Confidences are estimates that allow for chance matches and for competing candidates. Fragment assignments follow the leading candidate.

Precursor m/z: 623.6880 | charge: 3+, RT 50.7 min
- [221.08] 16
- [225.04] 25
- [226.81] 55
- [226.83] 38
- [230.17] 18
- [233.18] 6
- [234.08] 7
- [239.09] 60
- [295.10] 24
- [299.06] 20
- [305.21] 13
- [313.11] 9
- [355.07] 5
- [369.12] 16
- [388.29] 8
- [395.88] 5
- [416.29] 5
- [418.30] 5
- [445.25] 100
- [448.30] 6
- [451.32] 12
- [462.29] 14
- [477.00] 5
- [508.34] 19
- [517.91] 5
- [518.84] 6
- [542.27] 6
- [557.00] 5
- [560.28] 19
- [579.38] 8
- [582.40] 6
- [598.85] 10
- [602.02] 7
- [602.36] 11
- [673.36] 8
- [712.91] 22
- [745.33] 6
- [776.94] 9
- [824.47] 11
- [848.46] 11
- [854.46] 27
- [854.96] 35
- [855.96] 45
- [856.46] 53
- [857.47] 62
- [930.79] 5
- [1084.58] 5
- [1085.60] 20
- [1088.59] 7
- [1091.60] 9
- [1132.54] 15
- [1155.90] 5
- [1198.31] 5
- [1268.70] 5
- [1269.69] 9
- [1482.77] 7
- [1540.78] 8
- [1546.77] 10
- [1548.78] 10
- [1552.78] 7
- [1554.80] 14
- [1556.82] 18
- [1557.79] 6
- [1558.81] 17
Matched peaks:
cleaved tag: 305.21
y5: 445.25
b3++: 462.29
b4++: 518.84
y6: 560.28
b5++: 598.85
y7: 673.36
b7++: 712.91
b9++: 776.94
y11: 1132.54
Plausible peptides:
#1 [TMTpro]-K[TMTpro]GEIC[Carbamidomethyl]LN[Deamidated]GAAAR, 0.99
Mods: a TMTpro tag on the N-terminus, a TMTpro tag on K1, carbamidomethylation on C5 and deamidation on N7
Mass error: -0.7 ppm
Matched intensity: 20%
Cleavages seen: 7 of 11
Protein: Aspartate 1-decarboxylase (panD, Q6MHH9)
Position in protein: 64-75
Taxon: Bdellovibrio bacteriovorus
Precursor neutral mass: 1868.042 Da
Order not shown by the fragments: G2-E3, G8-A9, A10-R12

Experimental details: The protein sample was treated with trypsin for digestion. The instrument used was Orbitrap Fusion Lumos.